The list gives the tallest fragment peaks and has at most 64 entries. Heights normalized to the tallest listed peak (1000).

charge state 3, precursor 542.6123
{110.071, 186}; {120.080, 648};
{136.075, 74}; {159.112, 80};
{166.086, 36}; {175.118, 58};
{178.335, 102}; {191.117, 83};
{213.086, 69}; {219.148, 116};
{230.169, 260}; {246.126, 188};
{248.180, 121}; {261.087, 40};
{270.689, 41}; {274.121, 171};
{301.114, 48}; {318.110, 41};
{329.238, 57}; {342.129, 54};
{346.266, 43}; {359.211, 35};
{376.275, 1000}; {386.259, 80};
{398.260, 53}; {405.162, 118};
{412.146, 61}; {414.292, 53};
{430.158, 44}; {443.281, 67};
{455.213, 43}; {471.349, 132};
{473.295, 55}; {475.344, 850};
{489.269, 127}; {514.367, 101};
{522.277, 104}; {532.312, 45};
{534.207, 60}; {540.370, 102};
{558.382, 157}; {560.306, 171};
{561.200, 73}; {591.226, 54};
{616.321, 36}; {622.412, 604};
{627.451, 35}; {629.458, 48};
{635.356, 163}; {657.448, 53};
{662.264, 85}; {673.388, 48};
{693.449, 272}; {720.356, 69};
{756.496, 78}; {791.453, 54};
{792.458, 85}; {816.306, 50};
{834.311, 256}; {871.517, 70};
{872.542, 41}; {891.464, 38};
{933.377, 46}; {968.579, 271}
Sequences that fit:
  C(cam)LMEGAGDVAFVK(tmt) 0.99
Theoretical neutral mass: 1624.8156 Da
Mass error: -0.3 ppm
Share of listed intensity explained: 57%
Bonds covered: 11 of 12
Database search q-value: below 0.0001
Source protein: Serotransferrin (TF, Q29443)
Protein positions: 217-229
Observed mass: 1624.815 Da
Order taken from the database: G7-D8
Fragment matches: 120.080 = Imm-F, 230.169 = cleaved tag, 246.126 = a2, 274.121 = b2, 301.114 = int GAGD, 318.110 = int MEG, 376.275 = y1, 405.162 = b3, 475.344 = y2, 489.269 = y12^3+, 534.207 = b4, 591.226 = b5, 622.412 = y3, 662.264 = b6, 693.449 = y4, 816.306 = b8-18, 834.311 = b8, 933.377 = b9

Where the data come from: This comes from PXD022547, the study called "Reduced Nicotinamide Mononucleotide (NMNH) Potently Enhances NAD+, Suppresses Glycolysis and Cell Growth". Species of origin: Homo sapiens. Experimental condition: material: cultured cells. Enzyme: trypsin. Fragmentation was carried out by HCD, with Orbitrap Fusion Lumos as the instrument.